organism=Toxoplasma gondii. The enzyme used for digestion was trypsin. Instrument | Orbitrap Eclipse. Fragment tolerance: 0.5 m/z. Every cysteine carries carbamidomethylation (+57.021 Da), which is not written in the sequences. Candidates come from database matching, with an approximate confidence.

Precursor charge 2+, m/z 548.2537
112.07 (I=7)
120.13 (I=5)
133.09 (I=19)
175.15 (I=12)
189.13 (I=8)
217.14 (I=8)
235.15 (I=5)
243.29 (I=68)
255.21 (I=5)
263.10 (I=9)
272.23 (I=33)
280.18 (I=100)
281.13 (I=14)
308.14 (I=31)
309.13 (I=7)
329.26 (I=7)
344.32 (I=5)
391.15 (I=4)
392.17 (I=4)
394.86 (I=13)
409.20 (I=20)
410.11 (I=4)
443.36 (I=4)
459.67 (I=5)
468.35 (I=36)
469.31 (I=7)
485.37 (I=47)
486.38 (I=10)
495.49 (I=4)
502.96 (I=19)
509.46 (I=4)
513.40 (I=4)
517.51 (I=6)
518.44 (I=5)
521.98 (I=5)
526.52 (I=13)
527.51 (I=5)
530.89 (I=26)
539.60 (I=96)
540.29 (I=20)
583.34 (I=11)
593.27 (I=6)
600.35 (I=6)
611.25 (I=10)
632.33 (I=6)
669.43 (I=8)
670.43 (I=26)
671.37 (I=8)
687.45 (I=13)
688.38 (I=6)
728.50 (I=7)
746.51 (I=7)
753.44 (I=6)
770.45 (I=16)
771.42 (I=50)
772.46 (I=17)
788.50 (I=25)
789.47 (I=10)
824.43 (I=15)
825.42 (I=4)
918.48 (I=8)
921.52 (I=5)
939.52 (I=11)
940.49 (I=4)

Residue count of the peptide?
9 residues in total.

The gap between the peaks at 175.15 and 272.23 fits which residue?
The spacing of 97.08 matches proline (P), whose residue mass is 97.05.

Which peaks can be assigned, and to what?
mz,ion
280.18,a2
539.60,parent-H2O²⁺
243.29,y4²⁺
771.42,y7-NH3
485.37,y4
468.35,y8²⁺ or y4-NH3
272.23,y2
308.14,b2
670.43,y6-NH3
788.50,y7
409.20,b3
133.09,a1
772.46,y7-NH3 iso1
770.45,y7-H2O
824.43,b7
687.45,y6
394.86,y7²⁺
175.15,y1
583.34,y5-NH3
611.25,b5
789.47,y7 iso1
486.38,y4 iso1
671.37,y6-NH3 iso1
669.43,y6-H2O
918.48,y8-NH3
600.35,y5
688.38,y6 iso1
593.27,b5-H2O
120.13,Imm-F
255.21,y2-NH3
344.32,y6²⁺
921.52,b8
825.42,b7 iso1
410.11,b3 iso1
391.15,b3-H2O

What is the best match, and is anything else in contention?
#1 CFTSDGRPR [99%]

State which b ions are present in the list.
b2, b3, b5, b7 and b8.

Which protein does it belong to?
Uncharacterized protein (TGME49_258090, S8GBZ2), residues 761 to 769.